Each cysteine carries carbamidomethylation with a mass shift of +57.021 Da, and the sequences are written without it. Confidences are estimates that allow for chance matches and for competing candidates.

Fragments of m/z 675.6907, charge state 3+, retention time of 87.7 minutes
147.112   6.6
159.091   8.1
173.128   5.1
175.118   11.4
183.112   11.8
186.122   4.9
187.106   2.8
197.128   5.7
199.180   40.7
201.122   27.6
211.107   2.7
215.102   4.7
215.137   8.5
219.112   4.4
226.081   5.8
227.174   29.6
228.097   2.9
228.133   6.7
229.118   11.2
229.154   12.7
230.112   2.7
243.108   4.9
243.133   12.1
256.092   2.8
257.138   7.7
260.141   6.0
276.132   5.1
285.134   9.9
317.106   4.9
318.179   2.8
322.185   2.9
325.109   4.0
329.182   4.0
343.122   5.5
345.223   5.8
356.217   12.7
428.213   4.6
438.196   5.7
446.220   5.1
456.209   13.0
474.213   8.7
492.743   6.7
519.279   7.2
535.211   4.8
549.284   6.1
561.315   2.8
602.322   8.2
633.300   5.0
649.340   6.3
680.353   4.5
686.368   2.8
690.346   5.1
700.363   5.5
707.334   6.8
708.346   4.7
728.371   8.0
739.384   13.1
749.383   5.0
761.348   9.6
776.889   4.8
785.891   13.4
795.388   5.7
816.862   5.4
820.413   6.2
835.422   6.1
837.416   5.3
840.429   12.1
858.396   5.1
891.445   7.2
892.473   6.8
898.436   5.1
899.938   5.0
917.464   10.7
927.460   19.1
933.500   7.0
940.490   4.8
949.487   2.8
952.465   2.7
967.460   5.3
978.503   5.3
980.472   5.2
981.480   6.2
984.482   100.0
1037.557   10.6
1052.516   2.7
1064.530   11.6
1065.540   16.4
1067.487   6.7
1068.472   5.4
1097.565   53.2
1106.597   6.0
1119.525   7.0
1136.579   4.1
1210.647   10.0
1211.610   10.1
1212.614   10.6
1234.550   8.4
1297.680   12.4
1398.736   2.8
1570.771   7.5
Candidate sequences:
  ILEVN[Deamidated]GTSLIGSTHQEAVR [strong, 90%]
Chemical formula: C86H145N25O31; Calculated monoisotopic mass: 2024.0538 Da; Share of listed intensity explained: 55%; Cleavages seen: 14 of 18; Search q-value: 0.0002; Protein: SCRIB (MEDL_5101, A0A8S3Q6B9); Residues whose order the peaks leave open: N5-G6, Q15-E16, A17-V18
Assignments:
- y9, 984.482
- y10, 1097.565
- a2, 199.180
- b2, 227.174
- int. SL, 201.122
- y8, 927.460
- y15 2+, 785.891
- y6, 739.384
- b3, 356.217
- y12, 1297.680
- y7, 840.429
- int. LE, 243.133
- int. SL-H2O, 183.112
- y1, 175.118
- int. EV, 229.118
- b18-NH3 2+, 917.464
- y11, 1210.647
- int. LE-CO, 215.137
- y5, 602.322
- y15, 1570.771
- y9 2+, 492.743
- y12 2+, 649.340
- y10 2+, 549.284
- y16 2+, 835.422
- y3, 345.223
- y9-NH3, 967.460
- int. SL-CO, 173.128
- y17 2+, 899.938
- y15-H2O 2+, 776.889
- int. VN[Deamidated], 215.102
- int. QEAV, 428.213
- y13, 1398.736
- int. VN[Deamidated]-CO, 187.106
- int. EV-H2O, 211.107

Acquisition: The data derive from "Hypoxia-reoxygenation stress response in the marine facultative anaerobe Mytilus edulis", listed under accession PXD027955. The biological material was derived from Mytilus edulis. Experimental condition: material: digestive gland mitochondria; extract: phosphoprotein enrichment; treatment: hypoxia-reoxygenation (10 min anoxia, 15 min reoxygenation). Digestion protease: trypsin. Spectra from Q Exactive.